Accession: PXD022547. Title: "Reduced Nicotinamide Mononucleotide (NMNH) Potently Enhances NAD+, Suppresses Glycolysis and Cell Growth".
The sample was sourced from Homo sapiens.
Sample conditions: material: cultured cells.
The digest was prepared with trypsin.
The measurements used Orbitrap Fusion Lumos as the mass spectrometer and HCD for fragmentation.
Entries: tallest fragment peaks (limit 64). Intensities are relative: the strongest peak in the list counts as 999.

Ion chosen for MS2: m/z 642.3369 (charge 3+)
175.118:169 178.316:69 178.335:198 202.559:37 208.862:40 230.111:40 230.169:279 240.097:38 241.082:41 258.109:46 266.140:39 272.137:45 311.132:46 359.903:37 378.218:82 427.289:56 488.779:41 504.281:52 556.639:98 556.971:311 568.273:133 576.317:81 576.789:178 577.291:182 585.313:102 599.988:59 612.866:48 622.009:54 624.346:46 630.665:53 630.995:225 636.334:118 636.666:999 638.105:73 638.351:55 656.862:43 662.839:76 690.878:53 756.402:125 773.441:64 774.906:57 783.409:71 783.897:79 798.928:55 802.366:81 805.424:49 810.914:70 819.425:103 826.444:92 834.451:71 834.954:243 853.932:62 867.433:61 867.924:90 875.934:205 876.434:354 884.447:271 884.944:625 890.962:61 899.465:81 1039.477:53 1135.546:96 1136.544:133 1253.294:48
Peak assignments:
ion	m/z
y1 +R	175.118
y5	585.313
y7 +GC[Carbamidomethyl]	802.366
y10^2 +PPR	576.789
y12^2 +SK[TMT6plex]	798.928
y13^2 +A	834.451
y13^3	556.639
b2 +QE	258.109
b5 +ASK[TMT6plex]	773.441
b12^2	783.409
b14^2 +AN	875.934
y2-NH3	272.137
y10-NH3	1135.546
b2-H2O	240.097
b2-NH3	241.082
b3-H2O	311.132
b5-NH3	756.402
b5-H2O^2	378.218
b12-NH3^2	774.906
b14-NH3^2	867.433
a2	230.111
parent-H2O^3	636.334
parent-NH3^3	636.666
intact tag	230.169
y10^2+i	577.291
b14^2+i	876.434
y10-NH3+i	1136.544
Top candidate: QEASK[TMT6plex]PPRGC[Carbamidomethyl]PQANR
Confidence in the match: 99%
Modifications: a TMT 6/10/11-plex tag on K5 and carbamidomethylation on C10
Calculated mass: 1923.9900 Da
Intensity explained: 50%
Bonds covered: 7 of 14
Protein match: Mitotic interactor and substrate of PLK1 (MISP, Q8IVT2)
Protein positions: 482-496